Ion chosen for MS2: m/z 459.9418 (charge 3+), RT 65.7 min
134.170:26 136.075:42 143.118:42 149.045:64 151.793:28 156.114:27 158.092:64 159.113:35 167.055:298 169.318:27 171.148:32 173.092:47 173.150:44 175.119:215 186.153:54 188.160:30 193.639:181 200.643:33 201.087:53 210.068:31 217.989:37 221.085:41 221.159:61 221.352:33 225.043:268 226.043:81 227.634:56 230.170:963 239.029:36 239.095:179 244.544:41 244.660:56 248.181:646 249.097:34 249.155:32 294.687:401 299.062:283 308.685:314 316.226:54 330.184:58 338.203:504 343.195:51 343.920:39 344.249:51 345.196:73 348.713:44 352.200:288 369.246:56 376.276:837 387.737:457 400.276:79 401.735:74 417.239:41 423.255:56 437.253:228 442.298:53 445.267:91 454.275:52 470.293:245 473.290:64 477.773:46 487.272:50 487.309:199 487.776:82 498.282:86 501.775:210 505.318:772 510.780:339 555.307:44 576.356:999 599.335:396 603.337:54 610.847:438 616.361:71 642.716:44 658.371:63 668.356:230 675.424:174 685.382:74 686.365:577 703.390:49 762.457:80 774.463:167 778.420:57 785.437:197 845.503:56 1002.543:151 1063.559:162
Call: (tmt)-RTESVAEK(tmt)
Match confidence: very high
Molecular formula: C53[13C]8H106N14[15N]2O19; Calculated monoisotopic mass: 1376.8029 Da; Share of listed intensity explained: 51%; Order not shown by the fragments: T2-E3
What each peak is:
internal AE-CO 173.092
b1++ 193.639
internal AE 201.087
intact tag 230.170
b3++ 308.685
b4-H2O++ 343.195
b4++ 352.200
y1+ 376.276
b5++ 401.735
b6++ 437.253
b2-NH3+ 470.293
y2-H2O+ 487.309
y7-H2O++ 487.776
b7++ 501.775
y2+ 505.318
y3+ 576.356
b3-NH3+ 599.335
b3+ 616.361
y4+ 675.424
b4-H2O+ 685.382
b4-NH3+ 686.365
b4+ 703.390
y5+ 762.457
b5-NH3+ 785.437
b7+ 1002.543

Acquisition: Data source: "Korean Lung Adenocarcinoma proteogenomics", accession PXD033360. The biological source of the sample is Homo sapiens. Sample conditions: material: lung tissue; clinical group: never-smoker lung adenocarcinoma without EGFR or ALK alteration; extract: tryptic peptides, high-pH reversed-phase fraction, global proteome; fraction: 6. Cleaved with trypsin. The fragmentation method was HCD, and the measurements were made on Q Exactive.